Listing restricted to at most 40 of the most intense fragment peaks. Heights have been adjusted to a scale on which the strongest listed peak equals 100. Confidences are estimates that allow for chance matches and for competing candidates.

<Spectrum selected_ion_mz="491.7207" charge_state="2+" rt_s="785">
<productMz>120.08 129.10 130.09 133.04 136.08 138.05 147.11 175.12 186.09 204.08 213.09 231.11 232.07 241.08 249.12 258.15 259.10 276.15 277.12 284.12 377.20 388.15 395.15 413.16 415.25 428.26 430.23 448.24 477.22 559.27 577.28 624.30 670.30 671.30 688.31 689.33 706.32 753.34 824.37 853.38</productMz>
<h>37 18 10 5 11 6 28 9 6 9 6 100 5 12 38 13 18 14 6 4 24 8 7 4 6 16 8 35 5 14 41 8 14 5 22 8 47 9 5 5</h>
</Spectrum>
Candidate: EFEEATEK (0.99)
Theoretical neutral mass: 981.4291 Da
Matched intensity: 58%
Measured neutral mass: 981.427 Da
Assignments: {"120.08": "imm F", "129.10": "y1-H2O", "130.09": "y1-NH3", "147.11": "y1", "249.12": "a2", "258.15": "y2-H2O", "259.10": "b2-H2O", "276.15": "y2", "277.12": "b2", "377.20": "y3", "388.15": "b3-H2O", "448.24": "y4", "559.27": "y5-H2O", "577.28": "y5", "688.31": "y6-H2O", "706.32": "y6", "853.38": "y7"}

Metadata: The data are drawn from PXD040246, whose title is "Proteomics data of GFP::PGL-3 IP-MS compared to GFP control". Sample from Caenorhabditis elegans. Experimental condition: material: embryos; treatment: heat stress (26 °C); extract: GFP-Trap immunoprecipitation. The protease used was trypsin. Acquisition details: instrument Orbitrap Exploris 480, fragmentation HCD.